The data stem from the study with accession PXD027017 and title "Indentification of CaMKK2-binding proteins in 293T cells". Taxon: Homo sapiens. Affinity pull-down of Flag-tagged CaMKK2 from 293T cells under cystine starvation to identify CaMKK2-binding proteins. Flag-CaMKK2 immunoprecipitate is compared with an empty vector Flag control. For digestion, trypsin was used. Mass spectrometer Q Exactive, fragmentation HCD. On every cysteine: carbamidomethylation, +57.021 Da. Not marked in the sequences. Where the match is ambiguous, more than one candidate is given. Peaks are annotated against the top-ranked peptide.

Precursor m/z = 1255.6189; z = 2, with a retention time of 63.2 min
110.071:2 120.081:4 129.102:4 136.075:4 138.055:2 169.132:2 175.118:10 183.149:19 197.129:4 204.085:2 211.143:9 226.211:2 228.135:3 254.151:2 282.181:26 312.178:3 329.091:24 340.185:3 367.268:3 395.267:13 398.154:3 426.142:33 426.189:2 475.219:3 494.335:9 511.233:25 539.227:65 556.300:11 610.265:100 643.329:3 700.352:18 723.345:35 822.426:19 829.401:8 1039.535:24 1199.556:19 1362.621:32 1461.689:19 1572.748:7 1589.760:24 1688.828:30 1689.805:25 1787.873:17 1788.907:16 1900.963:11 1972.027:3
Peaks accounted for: 175.118: y1 +R, 312.178: y2 +H, 556.300: y4 +PF, 643.329: y5 +S, 700.352: y6 +G, 829.401: y7 +E, 1039.535: y9 +PL, 1199.556: y10 +C, 1362.621: y11 +Y, 1461.689: y12 +V, 1589.760: y13 +Q, 1688.828: y14 +V, 1787.873: y15 +V, 1900.963: y16 +L, 1972.027: y17 +A, 329.091: b3 +CGQ[Ammonia-loss], 426.142: b4 +P, 539.227: b5 +L, 610.265: b6 +A, 723.345: b7 +L, 822.426: b8 +V, 1572.748: y13-17, 511.233: a5, 183.149: int(PL-28), 211.143: int(PL), 228.135: int(VQ), 282.181: int(PLA), 340.185: int(PLE), 395.267: int(PLAL), 494.335: int(PLALV), 110.071: H immonium, 120.081: F immonium, 136.075: Y immonium
Putative peptide: CGQ[Ammonia-loss]PLALVVQVYCPLEGSPFHR, probability 75%; anything else, probability 25%
Observed mass: 2509.223 Da